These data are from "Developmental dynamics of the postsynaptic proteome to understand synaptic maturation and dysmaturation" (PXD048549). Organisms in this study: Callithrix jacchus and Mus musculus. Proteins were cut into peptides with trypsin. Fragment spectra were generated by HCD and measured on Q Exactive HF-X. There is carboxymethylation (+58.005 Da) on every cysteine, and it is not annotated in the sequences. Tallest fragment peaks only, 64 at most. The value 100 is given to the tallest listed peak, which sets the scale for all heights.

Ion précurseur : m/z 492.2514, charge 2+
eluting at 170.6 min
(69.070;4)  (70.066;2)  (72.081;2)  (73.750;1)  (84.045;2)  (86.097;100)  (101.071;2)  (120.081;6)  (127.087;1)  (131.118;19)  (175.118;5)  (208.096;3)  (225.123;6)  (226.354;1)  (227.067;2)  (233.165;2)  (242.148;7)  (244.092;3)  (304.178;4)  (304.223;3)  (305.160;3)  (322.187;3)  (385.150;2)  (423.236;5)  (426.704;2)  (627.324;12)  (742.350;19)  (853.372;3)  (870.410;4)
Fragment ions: 175.118 [y1] | 322.187 [y2] | 423.236 [y3] | 627.324 [y5] | 742.350 [y6] | 870.410 [y7] | 242.148 [b2] | 304.178 [y2-18] | 305.160 [y2-17] | 853.372 [y7-17] | 426.704 [y7-18^2+] | 225.123 [b2-17] | 244.092 [int. QD] | 84.045 [Imm-Q-17] | 86.097 [Imm-L/I] | 101.071 [Imm-Q] | 120.081 [Imm-F]
Sequence: IQDGFTFR
Certainty: 0.99
Competing matches: none
PTMs: none; Error: +1.0 ppm; Explained intensity: 81%; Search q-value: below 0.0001; From protein: Myelin and lymphocyte protein (MAL, A0A8I3W411); Species: Callithrix jacchus; Residues whose order the peaks leave open: G4-F5